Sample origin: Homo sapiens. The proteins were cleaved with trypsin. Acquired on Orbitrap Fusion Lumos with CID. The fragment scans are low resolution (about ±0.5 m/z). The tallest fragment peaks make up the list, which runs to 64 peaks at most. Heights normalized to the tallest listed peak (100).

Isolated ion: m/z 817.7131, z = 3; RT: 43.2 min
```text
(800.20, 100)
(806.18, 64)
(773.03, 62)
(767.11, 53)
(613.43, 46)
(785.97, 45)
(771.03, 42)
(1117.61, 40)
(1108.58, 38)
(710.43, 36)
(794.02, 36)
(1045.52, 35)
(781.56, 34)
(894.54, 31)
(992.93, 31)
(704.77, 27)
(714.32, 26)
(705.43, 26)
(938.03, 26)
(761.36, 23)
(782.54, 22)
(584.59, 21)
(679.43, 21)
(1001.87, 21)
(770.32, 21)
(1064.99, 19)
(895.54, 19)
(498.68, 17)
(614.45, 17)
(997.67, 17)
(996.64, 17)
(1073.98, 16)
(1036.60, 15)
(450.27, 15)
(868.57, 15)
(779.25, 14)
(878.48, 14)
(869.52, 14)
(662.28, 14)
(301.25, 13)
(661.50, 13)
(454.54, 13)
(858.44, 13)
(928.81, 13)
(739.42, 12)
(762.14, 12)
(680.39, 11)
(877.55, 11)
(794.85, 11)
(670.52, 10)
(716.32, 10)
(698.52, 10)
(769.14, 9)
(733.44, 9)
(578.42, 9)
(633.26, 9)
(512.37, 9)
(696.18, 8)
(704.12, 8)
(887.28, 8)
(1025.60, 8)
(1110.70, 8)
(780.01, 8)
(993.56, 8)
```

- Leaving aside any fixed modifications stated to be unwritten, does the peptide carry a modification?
  Yes (a TMT 6/10/11-plex tag on the N-terminus).

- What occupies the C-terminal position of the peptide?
  Valine (V).

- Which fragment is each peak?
  450.27 is y5, 578.42 is y6 +Q, 679.43 is y7 +T, 894.54 is y9 +SQ, 1025.60 is y10 +M, 301.25 is b1 +[TMT6plex]-A, 512.37 is b3 +PN, 613.43 is b4 +T, 710.43 is b5 +P, 781.56 is b6 +A, 868.57 is b7 +S, 996.64 is b9 +GA, 1110.70 is b10 +N, 670.52 is b13 2+ +GDG, 887.28 is b17 2+, 1001.87 is b19 2+ +TQ, 661.50 is b13-H2O 2+ or y7-H2O, 614.45 is b4 M+1, 680.39 is y7 M+1, 782.54 is b6 M+1, 895.54 is y9 M+1

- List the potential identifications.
  [TMT6plex]-APNTPASGANGDGSMSQTQSGSTV 0.99

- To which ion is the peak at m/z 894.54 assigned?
  Ion: y9. m/z: 894.54. Corresponds to the last 9 residues (SQTQSGSTV), charge 1+.

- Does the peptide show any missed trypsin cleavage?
  The peptide contains none.